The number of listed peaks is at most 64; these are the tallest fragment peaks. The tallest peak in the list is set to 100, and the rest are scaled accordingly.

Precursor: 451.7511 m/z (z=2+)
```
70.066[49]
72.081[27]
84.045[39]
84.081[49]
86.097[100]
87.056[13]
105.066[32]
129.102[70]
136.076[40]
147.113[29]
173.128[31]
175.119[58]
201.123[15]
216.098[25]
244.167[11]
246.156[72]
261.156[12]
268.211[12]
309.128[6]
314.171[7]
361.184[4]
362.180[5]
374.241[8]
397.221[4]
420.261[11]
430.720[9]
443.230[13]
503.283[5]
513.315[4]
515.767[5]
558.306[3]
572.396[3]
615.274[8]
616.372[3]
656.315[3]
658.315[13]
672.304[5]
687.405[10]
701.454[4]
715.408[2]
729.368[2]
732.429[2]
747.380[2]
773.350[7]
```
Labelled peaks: 147.113 is y1; 261.156 is y2; 374.241 is y3; 503.283 is y4; 616.372 is y5; 687.405 is y6; 216.098 is b2; 129.102 is y1-H2O; 314.171 is int. ALE; 84.045 is imm E-H2O; 84.081 is imm K-NH3; 86.097 is imm L/I; 87.056 is imm N
Best candidate: SQALELNK - near certain, 99%
Modifications: none
Molecular formula: C38H67N11O14
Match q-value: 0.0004
Organism: Mus musculus
Precursor neutral mass: 901.488 Da
Residues whose order the peaks leave open: S1-Q2

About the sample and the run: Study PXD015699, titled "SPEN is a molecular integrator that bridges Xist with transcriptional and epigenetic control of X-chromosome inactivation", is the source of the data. The sample comes from Mus musculus. Sample details: material: nuclear extract; extract: GFP-trap immunoprecipitate. The digestion used trypsin. Setup: Q Exactive HF-X, HCD.